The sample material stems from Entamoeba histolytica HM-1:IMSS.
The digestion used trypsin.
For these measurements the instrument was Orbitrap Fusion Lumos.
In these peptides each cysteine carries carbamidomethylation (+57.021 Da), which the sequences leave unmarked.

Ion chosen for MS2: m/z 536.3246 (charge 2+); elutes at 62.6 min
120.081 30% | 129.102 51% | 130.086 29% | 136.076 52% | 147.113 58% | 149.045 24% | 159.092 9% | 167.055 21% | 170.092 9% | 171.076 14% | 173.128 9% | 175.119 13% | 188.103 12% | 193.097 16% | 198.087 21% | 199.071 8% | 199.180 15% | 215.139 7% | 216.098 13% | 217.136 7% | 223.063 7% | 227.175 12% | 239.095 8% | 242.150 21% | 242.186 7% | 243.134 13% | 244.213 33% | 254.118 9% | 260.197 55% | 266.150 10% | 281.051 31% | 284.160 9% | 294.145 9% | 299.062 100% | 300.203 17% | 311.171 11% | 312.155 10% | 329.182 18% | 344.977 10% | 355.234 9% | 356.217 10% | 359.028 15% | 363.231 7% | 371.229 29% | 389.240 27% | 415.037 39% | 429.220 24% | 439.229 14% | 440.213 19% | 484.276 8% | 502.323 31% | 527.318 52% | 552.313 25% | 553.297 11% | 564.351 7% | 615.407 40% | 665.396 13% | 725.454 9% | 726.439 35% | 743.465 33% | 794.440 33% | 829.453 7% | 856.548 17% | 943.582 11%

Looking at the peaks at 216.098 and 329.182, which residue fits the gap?
The residue mass of leucine or isoleucine (L/I) is 113.084, which matches the gap of 113.084.

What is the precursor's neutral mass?
By the relation M = (m/z − 1.00728) × 2, M is 1070.635 Da.

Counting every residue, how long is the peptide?
It has 9 residues.

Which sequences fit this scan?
{"QSIQLIELK": "99%"}

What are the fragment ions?
129.102 [y1-18] | 130.086 [y1-17] | 147.113 [y1] | 188.103 [a2] | 198.087 [b2-18] | 199.071 [b2-17] | 199.180 [int. LI-28] | 215.139 [int. IE-28] | 216.098 [b2] | 227.175 [int. LI] | 242.150 [int. IQ] | 242.186 [y2-18] | 243.134 [int. IE] | 260.197 [y2] | 311.171 [b3-18] | 312.155 [b3-17] | 329.182 [b3] | 355.234 [int. IQL] | 356.217 [int. LIE] | 363.231 [y6-18^2] | 371.229 [y3-18] | 389.240 [y3] | 439.229 [b4-18] | 440.213 [b4-17] | 484.276 [int. QLIE] | 502.323 [y4] | 527.318 [precursor-18^2] | 552.313 [b5-18] | 553.297 [b5-17] | 615.407 [y5] | 665.396 [b6-18] | 725.454 [y6-18] | 726.439 [y6-17] | 743.465 [y6] | 794.440 [b7-18] | 856.548 [y7] | 943.582 [y8]

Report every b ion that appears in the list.
b2 and b3.

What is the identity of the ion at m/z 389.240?
Assignment for m/z 389.240: y3, i.e. the last 3 residues (ELK), charge 1+.

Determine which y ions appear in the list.
y1, y2, y3, y4, y5, y6, y7 and y8.

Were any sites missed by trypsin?
No missed cleavages.